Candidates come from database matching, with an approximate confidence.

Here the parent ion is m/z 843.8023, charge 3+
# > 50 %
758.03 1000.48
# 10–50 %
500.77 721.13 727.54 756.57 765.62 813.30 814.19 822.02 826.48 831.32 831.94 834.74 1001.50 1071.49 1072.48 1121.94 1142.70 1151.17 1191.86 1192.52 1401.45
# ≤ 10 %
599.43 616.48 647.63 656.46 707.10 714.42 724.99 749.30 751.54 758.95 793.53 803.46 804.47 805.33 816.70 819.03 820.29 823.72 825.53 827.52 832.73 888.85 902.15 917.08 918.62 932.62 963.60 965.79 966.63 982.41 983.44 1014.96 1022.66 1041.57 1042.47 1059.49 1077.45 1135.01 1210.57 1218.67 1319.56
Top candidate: VETGVIKPGMVVTFAPVNLTTEVK (99%)
Modified residues: none
Calculated monoisotopic mass: 2528.3924 Da
Mass error: -2.9 ppm
Matched intensity: 45%
Cleavages seen: 10 of 23
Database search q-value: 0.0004
Residues the ladder does not order: V1-E2, T3-V5, P8-V12, P16-V17, N18-E22, V23-K24
Assignments: y9^2 (500.77) | b6 (599.43) | b13^2 (656.46) | b7 (727.54) | b15-H2O^2 (756.57) | b15^2 (765.62) | y7 (804.47) | y17^2 (902.15) | y18^2 (965.79) | y9-H2O (982.41) | y9 (1000.48) | y9 M+1 (1001.50) | y19^2 (1022.66) | y10 (1071.49) | y10 M+1 (1072.48) | b22^2 (1142.70) | y22^2 (1151.17) | b23^2 or b12-H2O (1192.52) | b12 (1210.57) | y11 (1218.67) | y12 (1319.56)

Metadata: Derived from Bemisia tabaci. Enzyme: trypsin. Instrument = LTQ Orbitrap Velos. MS2 resolution: low (0.5 m/z tolerance).